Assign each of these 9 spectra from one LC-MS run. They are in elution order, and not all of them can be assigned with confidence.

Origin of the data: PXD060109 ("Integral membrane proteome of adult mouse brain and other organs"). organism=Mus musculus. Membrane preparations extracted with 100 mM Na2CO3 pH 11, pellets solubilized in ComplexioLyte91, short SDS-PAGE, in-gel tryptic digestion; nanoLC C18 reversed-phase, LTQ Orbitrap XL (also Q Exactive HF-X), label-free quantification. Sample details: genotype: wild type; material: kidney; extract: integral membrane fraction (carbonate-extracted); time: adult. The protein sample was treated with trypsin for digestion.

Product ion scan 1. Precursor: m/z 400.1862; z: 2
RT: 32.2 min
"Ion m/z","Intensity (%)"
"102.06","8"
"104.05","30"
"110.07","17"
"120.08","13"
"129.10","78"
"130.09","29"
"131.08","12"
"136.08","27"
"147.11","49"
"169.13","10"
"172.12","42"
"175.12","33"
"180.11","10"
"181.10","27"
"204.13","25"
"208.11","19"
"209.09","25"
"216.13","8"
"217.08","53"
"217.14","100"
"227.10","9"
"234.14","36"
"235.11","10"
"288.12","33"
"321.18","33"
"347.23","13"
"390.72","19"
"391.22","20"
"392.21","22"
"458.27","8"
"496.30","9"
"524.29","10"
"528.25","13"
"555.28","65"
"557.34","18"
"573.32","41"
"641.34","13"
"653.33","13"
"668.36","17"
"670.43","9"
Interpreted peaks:
- Imm-M, 104.05
- Imm-F, 120.08
- y1-18, 129.10
- y1-17, 130.09
- y1, 147.11
- y2-18, 216.13
- y2, 234.14
Rank 1: M[Oxidation]GFVDSK (probable, 90%)
Formula: C34H54N8O12S

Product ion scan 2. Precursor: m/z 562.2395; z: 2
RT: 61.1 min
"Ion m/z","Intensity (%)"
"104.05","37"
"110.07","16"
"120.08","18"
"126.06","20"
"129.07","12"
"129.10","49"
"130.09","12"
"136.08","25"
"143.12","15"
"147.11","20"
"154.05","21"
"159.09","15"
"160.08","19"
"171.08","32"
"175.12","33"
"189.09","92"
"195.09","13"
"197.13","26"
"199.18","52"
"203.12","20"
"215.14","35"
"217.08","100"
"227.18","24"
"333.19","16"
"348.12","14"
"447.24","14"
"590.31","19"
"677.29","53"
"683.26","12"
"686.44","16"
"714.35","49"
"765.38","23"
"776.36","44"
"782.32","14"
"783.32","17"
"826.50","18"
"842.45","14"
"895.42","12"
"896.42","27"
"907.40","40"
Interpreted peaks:
- Imm-M, 104.05
- y1-18, 129.10
- y1-17, 130.09
- y1, 147.11
- Imm-W, 159.09
- a2, 189.09
- b2, 217.08
- y2, 333.19
- b3, 348.12
- y3, 447.24
- y5, 677.29
- y6, 776.36
- y7, 907.40
Rank 1: SEMVDDNWK (secure, 99%)
Formula: C47H70N12O18S

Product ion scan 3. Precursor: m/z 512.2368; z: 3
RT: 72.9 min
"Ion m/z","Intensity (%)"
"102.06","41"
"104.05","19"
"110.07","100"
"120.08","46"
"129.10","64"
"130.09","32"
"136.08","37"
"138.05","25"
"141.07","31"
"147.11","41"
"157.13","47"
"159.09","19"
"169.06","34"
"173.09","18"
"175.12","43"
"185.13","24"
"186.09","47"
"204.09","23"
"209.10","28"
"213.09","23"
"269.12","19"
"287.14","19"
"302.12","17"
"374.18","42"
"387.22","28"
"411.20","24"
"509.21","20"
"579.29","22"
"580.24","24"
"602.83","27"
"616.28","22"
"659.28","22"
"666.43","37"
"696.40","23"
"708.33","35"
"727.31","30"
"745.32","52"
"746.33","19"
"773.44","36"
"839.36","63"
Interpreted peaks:
- Imm-E, 102.06
- Imm-M, 104.05
- Imm-H, 110.07
- Imm-F, 120.08
- b2-17, 169.06
- b2, 186.09
- b3-18, 269.12
- b3, 287.14
- y3, 374.18
- b5-18, 411.20
- internal ENQH, 509.21
- y5, 616.28
- b7-18, 659.28
- y6-18, 727.31
- y6, 745.32
Rank 1: ANTAAM[Oxidation]TLENQHAF (probable, 90%)
Formula: C64H99N19O23S

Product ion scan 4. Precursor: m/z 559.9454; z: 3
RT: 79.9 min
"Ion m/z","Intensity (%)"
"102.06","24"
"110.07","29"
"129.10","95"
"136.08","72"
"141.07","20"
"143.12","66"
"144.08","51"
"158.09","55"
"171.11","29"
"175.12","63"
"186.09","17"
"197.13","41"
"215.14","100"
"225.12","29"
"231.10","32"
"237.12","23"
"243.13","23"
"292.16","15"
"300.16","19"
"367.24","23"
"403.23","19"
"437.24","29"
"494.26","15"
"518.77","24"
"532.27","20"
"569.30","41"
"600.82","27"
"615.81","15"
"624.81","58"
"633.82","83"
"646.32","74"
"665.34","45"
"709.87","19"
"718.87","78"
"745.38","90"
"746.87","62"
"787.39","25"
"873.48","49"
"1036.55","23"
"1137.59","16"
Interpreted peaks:
- Imm-E, 102.06
- Imm-Y, 136.08
- a2, 158.09
- y1, 175.12
- b2, 186.09
- y8^2, 494.26
- y10^2, 600.82
- y11^2, 665.34
- y6, 745.38
- y12^2, 746.87
Rank 1: NAYENVLEEEGRVR (probable, 90%)
Formula: C70H112N22O26
Apparently also in the isolation window: ELGLETYKVNEVER [z=3] - b2 243.13, b3 300.16, y3 403.23, y4 532.27, y5 646.32, y7 873.48, y8 1036.55, y9 1137.59

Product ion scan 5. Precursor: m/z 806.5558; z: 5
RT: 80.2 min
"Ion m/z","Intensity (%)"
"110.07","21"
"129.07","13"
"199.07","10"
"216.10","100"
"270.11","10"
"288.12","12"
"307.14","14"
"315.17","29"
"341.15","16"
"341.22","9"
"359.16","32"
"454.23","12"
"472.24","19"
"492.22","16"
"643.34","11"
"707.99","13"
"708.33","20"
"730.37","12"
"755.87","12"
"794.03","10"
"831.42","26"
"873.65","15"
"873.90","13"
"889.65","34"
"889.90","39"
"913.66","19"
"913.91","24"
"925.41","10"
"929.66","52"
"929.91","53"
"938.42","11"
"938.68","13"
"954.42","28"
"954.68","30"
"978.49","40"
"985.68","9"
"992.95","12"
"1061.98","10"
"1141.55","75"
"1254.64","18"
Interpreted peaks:
- Imm-H, 110.07
- b2-17, 199.07
- b2, 216.10
- y2, 307.14
- b3, 315.17
- internal PEQV, 454.23
- y4, 492.22
- y19^3, 707.99
- y19^3 isotope, 708.33
- y13^2, 755.87
- y18^2, 992.95
Rank 1: TNVC[Carbamidomethyl]GM[Oxidation]IQGTRDDADWAHGDSSQPEQVDHTLVGQC[Carbamidomethyl]K (uncertain, 60%); something unlisted (uncertain, 40%)

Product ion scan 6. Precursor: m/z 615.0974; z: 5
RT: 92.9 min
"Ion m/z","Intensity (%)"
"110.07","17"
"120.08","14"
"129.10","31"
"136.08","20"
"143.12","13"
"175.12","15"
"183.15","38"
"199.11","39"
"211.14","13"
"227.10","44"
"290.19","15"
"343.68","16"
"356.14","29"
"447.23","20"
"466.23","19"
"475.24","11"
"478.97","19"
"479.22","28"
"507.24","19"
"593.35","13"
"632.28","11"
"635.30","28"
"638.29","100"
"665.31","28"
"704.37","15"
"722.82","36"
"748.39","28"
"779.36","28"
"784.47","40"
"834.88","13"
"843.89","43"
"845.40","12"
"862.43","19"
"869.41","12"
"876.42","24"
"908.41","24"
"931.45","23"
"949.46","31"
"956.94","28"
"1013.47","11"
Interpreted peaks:
- Imm-H, 110.07
- Imm-Y, 136.08
- y1, 175.12
- internal PL-28, 183.15
- internal PE-28, 199.11
- internal PL, 211.14
- internal PE, 227.10
- y6-18^2, 343.68
- internal PEE, 356.14
- y4, 447.23
- b8-18^2, 466.23
- b8^2, 475.24
- y9^2, 507.24
- b5, 635.30
- y17^3, 638.29
- y12^2, 665.31
- y6, 704.37
- y13^2, 722.82
- b6, 748.39
- y14^2, 779.36
- y15-18^2, 834.88
- y15^2, 843.89
- b7-17, 845.40
- b7, 862.43
- y8, 876.42
- y16^2, 908.41
- b8-18, 931.45
- b8, 949.46
- y17^2, 956.94
- y9, 1013.47
Rank 1: KLDDYLNSPLPEEIDTNTHGDEKGSQR (secure, 99%)
Formula: C129H203N37O50

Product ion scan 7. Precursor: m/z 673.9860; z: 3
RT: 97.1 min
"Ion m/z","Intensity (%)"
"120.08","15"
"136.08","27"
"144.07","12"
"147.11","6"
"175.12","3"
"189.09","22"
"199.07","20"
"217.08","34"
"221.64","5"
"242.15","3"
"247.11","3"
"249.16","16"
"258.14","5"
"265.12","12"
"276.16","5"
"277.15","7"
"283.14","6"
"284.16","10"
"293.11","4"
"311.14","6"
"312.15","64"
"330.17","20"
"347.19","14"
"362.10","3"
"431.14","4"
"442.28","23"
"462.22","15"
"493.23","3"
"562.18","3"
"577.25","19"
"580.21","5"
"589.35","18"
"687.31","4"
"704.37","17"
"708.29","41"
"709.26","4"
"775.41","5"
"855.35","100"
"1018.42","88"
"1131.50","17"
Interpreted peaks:
- Imm-F, 120.08
- Imm-Y, 136.08
- y1, 175.12
- y4^2, 221.64
- a2, 265.12
- b2, 293.11
- y4, 442.28
- y5, 589.35
- y13^2, 687.31
- y6, 704.37
- y7, 775.41
Rank 1: EYLQIHDGDSSADFPLGR (probable, 90%)
Formula: C88H130N24O31
Apparently also in the isolation window: DTLYFMDDAEK [z=2] - y1 147.11, b2 217.08, y2 276.16, b3 330.17, y3 347.19, y4 462.22, b4 493.23, y5 577.25, y6 708.29, y7 855.35, y8 1018.42, y9 1131.50

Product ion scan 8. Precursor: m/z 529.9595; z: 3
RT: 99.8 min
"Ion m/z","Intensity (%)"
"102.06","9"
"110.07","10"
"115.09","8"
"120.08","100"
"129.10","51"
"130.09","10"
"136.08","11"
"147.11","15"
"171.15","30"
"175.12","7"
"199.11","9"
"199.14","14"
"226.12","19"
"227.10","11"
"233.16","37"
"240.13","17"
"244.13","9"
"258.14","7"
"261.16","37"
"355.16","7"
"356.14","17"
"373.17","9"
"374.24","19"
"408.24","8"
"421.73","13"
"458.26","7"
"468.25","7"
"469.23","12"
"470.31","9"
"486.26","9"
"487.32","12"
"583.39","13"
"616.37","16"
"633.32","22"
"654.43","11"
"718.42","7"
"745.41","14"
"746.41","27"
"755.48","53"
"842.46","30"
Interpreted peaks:
- Imm-E, 102.06
- Imm-F, 120.08
- y1-18, 129.10
- y1-17, 130.09
- y1, 147.11
- internal PE-28, 199.11
- internal PE, 227.10
- a2, 233.16
- internal EK-18, 240.13
- y2-17, 244.13
- internal EK, 258.14
- b2, 261.16
- internal EKD-18, 355.16
- internal PEE, 356.14
- internal EKD, 373.17
- y3, 374.24
- y7^2, 421.73
- internal IPEE, 469.23
- internal LEKD, 486.26
- y4, 487.32
- y5, 616.37
- b5, 633.32
- a6, 718.42
- y6, 745.41
- b6, 746.41
- y7, 842.46
Rank 1: FLEKDIPEEILNK (secure, 99%)
Formula: C73H118N16O23

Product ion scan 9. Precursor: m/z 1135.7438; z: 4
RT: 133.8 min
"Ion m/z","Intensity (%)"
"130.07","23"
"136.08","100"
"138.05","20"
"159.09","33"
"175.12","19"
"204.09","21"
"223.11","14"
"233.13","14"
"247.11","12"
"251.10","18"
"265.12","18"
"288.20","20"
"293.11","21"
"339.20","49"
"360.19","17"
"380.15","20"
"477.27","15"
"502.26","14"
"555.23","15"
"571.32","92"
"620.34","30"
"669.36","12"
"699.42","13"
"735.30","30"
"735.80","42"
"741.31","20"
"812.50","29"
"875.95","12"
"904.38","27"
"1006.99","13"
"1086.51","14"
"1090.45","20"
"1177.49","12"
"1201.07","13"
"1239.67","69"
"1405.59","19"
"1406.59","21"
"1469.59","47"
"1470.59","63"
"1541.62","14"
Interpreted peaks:
- Imm-Y, 136.08
- Imm-W, 159.09
- y1, 175.12
- internal SY-28, 223.11
- internal YT-18, 247.11
- internal SY, 251.10
- internal YT, 265.12
- y2, 288.20
- internal YE, 293.11
- internal SYE, 380.15
- b5, 555.23
- y5, 571.32
- y11^2, 620.34
- internal PTNDLK, 669.36
- y6, 699.42
- b11^2, 735.30
- b11^2 isotope, 735.80
- b6, 741.31
- y7, 812.50
- b7, 904.38
- y18^2, 1086.51
- b8, 1090.45
- b9, 1177.49
- y11, 1239.67
- b11, 1469.59
- b11 isotope, 1470.59
Rank 1: TMGHQWYWSYEYTDYEDLC[Carbamidomethyl]FDSYM[Oxidation]IPTNDLKPGELR (probable, 90%)
Formula: C205H283N47O65S3